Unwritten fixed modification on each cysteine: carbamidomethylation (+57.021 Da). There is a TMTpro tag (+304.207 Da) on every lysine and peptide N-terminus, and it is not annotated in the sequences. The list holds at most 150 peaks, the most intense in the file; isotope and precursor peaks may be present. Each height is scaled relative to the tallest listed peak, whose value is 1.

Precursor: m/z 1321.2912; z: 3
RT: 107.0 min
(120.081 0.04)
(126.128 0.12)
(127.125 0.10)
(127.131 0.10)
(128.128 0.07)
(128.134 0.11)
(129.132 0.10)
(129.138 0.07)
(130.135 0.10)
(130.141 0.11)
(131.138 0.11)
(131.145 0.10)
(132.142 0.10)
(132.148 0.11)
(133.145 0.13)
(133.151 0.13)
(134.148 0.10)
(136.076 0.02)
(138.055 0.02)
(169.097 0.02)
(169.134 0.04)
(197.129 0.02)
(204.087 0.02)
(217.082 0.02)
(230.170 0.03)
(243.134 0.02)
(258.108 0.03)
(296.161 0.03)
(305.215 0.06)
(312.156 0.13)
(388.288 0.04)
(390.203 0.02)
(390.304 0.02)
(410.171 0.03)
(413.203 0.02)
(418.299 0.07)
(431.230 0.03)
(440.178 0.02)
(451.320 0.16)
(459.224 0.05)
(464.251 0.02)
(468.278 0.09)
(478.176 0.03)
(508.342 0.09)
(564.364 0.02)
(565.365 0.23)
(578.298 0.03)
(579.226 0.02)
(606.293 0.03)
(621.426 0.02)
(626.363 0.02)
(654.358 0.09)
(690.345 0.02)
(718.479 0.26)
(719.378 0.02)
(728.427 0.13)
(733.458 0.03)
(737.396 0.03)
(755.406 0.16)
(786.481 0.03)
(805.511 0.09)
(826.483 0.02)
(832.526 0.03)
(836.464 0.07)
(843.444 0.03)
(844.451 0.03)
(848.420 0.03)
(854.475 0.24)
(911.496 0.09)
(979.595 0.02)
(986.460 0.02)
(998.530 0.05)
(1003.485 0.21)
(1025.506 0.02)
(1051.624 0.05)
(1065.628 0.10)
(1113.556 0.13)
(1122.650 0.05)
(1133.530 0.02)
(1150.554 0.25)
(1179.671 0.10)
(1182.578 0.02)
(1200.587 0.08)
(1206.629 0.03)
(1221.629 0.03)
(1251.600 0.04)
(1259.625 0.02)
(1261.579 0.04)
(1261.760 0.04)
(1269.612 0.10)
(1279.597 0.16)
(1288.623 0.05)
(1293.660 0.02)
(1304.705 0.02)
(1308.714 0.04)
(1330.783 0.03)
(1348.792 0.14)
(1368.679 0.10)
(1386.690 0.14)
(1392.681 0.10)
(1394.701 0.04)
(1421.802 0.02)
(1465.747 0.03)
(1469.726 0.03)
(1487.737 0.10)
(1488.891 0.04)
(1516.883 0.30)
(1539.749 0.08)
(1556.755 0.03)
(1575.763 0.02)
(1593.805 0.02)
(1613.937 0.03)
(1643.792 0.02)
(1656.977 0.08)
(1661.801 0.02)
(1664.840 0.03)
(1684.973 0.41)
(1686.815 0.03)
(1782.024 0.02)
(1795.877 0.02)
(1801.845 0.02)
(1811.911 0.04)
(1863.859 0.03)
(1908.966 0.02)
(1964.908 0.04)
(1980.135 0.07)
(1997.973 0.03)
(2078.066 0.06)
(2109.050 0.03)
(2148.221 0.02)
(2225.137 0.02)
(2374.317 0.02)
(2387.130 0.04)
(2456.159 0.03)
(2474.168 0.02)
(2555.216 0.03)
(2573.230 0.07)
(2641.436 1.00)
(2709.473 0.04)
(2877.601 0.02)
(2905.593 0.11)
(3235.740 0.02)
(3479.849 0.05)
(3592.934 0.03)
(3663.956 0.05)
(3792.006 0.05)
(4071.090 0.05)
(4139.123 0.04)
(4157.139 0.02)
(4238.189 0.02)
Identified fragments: 120.081: imm F, 126.128: reporter ion, 127.125: reporter ion, 127.131: reporter ion, 128.128: reporter ion, 128.134: reporter ion, 129.132: reporter ion, 129.138: reporter ion, 130.135: reporter ion, 130.141: reporter ion, 131.138: reporter ion, 131.145: reporter ion, 132.142: reporter ion, 132.148: reporter ion, 133.145: reporter ion, 133.151: reporter ion, 134.148: reporter ion, 136.076: imm Y, 305.215: cleaved tag, 312.156: internal PVD, 390.203: internal FLE, 410.171: internal DFF, 413.203: internal DTPV, 451.320: y1, 459.224: internal PVDF, 468.278: b1, 565.365: y2, 606.293: internal PVDFF, 626.363: a2, 654.358: b2, 719.378: internal PVDFFL, 728.427: y3, 737.396: b3-H2O, 755.406: b3, 826.483: a4, 836.464: b4-H2O, 854.475: b4, 911.496: b5, 986.460: y5-NH3, 998.530: b6, 1003.485: y5, 1113.556: b7, 1133.530: y6-NH3, 1150.554: y6, 1182.578: b8-H2O, 1200.587: b8, 1261.579: y7-H2O, 1269.612: b9-H2O, 1279.597: y7, 1368.679: b10-H2O, 1386.690: b10, 1392.681: y8, 1469.726: b11-H2O, 1487.737: b11, 1539.749: y9, 1556.755: b12-H2O, 1643.792: b13-H2O, 1661.801: b13, 1686.815: y10, 1801.845: y11, 1863.859: b15, 1964.908: b16, 1997.973: y13
Proposed sequence: YWTVGSDSSVTSSSDTPVDFFLEFCDYNK
Estimated confidence: 99%
Modified residues: only the fixed ones; Error: -0.5 ppm; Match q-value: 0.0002; Neutral mass: 3960.852 Da; Order not shown by the fragments: S9-V10, S14-D15, P17-V18, C25-D26

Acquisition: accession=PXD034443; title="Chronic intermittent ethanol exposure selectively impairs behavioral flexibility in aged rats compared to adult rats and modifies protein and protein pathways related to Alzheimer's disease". The sample analysed here came from Rattus norvegicus. The sample: material: hippocampus; time: young adult (8 weeks old at start); tmt mix: ethanol gavage and water gavage rats; fraction: 2. Digestion: trypsin. MS used: Q Exactive HF.